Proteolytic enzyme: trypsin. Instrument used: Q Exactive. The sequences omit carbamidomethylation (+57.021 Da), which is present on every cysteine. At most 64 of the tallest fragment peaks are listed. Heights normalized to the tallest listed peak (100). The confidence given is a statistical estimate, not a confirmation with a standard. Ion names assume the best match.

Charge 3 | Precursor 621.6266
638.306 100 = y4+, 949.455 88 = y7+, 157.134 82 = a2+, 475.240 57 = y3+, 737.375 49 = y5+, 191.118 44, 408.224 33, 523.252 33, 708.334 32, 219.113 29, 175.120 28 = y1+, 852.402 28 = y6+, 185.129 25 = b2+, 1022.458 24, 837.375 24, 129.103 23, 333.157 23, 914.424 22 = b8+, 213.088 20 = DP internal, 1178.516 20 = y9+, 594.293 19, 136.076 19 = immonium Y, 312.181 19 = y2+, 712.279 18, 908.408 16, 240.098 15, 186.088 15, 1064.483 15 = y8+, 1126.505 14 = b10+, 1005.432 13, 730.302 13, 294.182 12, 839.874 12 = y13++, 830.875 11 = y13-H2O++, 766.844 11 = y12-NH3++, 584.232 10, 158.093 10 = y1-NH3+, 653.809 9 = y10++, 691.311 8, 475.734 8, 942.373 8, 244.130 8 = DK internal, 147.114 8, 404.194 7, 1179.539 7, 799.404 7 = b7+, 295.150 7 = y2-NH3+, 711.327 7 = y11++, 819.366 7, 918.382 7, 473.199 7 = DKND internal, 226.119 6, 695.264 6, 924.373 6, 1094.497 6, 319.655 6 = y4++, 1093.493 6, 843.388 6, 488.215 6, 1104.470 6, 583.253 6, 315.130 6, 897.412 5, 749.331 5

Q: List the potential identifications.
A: ALEQDKNDPDVYYHR
P(correct): 99%
Not ruled out: none

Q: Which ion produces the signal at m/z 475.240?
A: The ion at m/z 475.240 is y3+, corresponding to the last 3 residues (YHR), charge 1+.

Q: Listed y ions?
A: y1, y2, y3, y4, y5, y6, y7, y8, y9, y10, y11 and y13.

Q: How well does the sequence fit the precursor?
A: The calculated m/z is 621.6271, so the error is -0.8 ppm.